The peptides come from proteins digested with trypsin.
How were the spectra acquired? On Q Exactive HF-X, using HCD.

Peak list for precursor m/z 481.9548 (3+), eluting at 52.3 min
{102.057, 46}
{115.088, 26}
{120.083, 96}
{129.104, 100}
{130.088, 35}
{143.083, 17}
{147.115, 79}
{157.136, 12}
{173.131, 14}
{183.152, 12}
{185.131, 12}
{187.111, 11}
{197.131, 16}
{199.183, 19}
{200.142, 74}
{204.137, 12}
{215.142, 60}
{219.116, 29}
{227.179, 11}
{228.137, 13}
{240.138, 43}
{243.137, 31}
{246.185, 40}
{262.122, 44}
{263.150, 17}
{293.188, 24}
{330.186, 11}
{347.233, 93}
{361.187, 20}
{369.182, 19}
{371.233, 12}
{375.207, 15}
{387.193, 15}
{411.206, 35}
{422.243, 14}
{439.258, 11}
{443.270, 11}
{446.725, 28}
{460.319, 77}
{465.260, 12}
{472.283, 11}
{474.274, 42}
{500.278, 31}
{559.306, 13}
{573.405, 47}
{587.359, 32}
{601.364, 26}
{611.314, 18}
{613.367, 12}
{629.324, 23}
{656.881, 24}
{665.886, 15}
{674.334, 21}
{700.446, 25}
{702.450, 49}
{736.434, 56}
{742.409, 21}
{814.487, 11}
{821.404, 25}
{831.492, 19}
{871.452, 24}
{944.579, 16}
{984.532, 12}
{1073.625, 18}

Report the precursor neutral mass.
First m/z − 1.00728, then × 3: 1442.843 Da.

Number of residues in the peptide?
12 amino acid residues.

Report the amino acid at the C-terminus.
Lysine (K)

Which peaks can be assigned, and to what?
147.115 y(1), 246.185 y(2), 347.233 y(3), 460.319 y(4), 573.405 y(5), 702.450 y(6), 831.492 y(7), 944.579 y(8), 1073.625 y(9), 601.364 y(10)++, 665.886 y(11)++, 243.137 b(2), 371.233 b(3), 500.278 b(4), 613.367 b(5), 742.409 b(6), 871.452 b(7), 984.532 b(8), 129.104 y(1)-H2O, 130.088 y(1)-NH3, 656.881 y(11)-H2O++, 215.142 a(2), 472.283 a(4), 369.182 int EKE-H2O, 387.193 int EKE, 102.057 Imm-E

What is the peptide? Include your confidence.
LEKELEELITVK
Chance of being right: 0.99
Other contenders: n/a
Likely co-fragmented peptide: FNLLIGER (2+, m/z 481.28): 262.122 b(2), 361.187 y(3), 375.207 b(3), 474.274 y(4), 587.359 y(5), 700.446 y(6), 814.487 y(7)